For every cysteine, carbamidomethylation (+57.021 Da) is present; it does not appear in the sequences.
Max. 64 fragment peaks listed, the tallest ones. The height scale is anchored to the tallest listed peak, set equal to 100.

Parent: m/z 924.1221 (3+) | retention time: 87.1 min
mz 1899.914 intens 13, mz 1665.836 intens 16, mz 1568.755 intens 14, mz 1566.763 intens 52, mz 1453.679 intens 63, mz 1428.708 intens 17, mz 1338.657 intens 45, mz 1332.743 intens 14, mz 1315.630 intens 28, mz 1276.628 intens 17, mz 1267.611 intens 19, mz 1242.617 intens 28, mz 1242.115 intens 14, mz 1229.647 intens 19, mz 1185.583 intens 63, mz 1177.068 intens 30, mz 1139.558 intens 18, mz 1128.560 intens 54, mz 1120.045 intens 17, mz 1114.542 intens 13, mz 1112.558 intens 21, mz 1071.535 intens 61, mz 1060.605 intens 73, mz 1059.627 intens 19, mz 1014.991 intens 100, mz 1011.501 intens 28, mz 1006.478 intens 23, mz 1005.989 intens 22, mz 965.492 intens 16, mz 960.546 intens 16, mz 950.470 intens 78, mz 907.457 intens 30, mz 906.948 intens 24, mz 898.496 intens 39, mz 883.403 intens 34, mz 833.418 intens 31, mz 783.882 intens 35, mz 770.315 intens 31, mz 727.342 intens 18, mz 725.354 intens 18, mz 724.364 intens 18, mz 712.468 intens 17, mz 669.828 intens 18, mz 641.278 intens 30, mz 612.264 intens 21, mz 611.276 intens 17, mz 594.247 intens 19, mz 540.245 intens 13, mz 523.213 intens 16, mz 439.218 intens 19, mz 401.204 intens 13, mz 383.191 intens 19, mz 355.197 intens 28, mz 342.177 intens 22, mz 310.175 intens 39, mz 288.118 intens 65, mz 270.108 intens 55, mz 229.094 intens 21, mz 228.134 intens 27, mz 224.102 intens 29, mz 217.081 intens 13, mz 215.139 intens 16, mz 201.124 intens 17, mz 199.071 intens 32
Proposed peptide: ESALNNLESFVIDAQQKLESDEYK
Estimated confidence: 99%
Monoisotopic mass: 2769.3345 Da
Share of listed intensity explained: 75%
Bond coverage: 20 of 23
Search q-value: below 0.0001
Observed mass: 2769.344 Da
Stretches of unproven order: E1-S2, S20-D21, Y23-K24
Interpreted peaks: 1014.991 y17^2, 950.470 y16^2, 288.118 b3, 1185.583 y20^2, 1453.679 y12, 1071.535 y18^2, 270.108 b3-H2O, 1128.560 y19^2, 1566.763 y13, 1338.657 y11, 310.175 y2, 783.882 y13^2, 883.403 y7, 199.071 b2-H2O, 833.418 y14^2, 770.315 y6, 907.457 y15^2 13C, 1177.068 y20-NH3^2, 641.278 y5, 1242.617 y21^2 13C, 1011.501 y8, 228.134 internal LN, 906.948 y15^2, 1006.478 y17-NH3^2, 342.177 internal LNN, 1005.989 y17-H2O^2, 612.264 b6-NH3, 229.094 internal NN, 439.218 y3, 383.191 b4-H2O, 1267.611 y10, 1139.558 y9, 727.342 y12^2, 669.828 y11^2, 724.364 b7-H2O, 725.354 b7-NH3, 611.276 b6-H2O, 1120.045 y19-NH3^2, 1665.836 y14, 1242.115 y21^2, 1899.914 y16, 401.204 b4, 217.081 b2

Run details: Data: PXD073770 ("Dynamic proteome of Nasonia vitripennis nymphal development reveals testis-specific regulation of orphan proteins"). Taxonomy: Nasonia vitripennis. The digesting enzyme was trypsin. Spectra from Q Exactive HF.